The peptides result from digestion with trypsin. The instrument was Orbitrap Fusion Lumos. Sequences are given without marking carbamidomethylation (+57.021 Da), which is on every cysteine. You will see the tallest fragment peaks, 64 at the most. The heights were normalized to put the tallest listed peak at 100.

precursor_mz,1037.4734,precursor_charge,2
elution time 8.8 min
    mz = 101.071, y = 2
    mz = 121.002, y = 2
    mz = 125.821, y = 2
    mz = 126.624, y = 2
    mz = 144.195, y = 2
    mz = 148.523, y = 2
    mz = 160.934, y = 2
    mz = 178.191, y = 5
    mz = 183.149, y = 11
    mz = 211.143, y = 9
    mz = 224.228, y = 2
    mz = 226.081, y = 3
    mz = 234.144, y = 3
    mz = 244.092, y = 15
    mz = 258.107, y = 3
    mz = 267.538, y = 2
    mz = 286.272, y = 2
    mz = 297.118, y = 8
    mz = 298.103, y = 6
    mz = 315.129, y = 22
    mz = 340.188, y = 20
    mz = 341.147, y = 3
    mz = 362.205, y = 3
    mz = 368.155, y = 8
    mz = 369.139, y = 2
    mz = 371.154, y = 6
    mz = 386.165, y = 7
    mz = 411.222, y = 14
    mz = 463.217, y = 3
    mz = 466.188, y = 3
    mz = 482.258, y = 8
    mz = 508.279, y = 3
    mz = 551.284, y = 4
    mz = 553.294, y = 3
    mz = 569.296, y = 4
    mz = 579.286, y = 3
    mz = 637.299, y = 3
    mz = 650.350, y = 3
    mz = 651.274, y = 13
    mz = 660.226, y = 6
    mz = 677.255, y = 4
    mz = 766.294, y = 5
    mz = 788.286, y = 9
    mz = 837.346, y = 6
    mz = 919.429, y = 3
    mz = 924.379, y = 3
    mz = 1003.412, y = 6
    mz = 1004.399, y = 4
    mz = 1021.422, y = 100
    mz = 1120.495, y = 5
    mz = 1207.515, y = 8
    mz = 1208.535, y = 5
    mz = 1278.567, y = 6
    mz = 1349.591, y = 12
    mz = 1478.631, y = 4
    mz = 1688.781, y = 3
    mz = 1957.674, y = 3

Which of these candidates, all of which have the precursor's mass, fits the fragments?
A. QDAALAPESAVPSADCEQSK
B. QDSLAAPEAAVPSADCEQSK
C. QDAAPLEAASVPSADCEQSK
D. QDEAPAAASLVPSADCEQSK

Option: C; peptide: QDAAPLEAASVPSADCEQSK. A count of matched b and y ions gives 13 for A, 9 for B, 16 for C and 9 for D.

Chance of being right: 99%
Assigned peaks: 1021.42 is y9, 315.13 is b3, 340.19 is internal PLE, 244.09 is b2, 411.22 is internal APLE, 651.27 is y5, 1349.59 is y13, 183.15 is internal PL-CO, 211.14 is internal PL, 297.12 is b3-H2O, 1207.52 is y11, 482.26 is internal PLEAA, 368.16 is b4-H2O, 386.17 is b4, 1278.57 is y12, 298.10 is b3-NH3, 1003.41 is y9-H2O, 837.35 is y7, 371.15 is internal PSAD, 660.23 is internal PSADCE, 766.29 is y6, 1120.50 is y10, 1004.40 is y9-NH3, 1478.63 is y14, 234.14 is y2, 362.21 is y3, 466.19 is b5-NH3, 1688.78 is y16, 579.29 is b6-NH3, 924.38 is y8, 226.08 is b2-H2O, 258.11 is internal EQ, 369.14 is b4-NH3, 101.07 is a1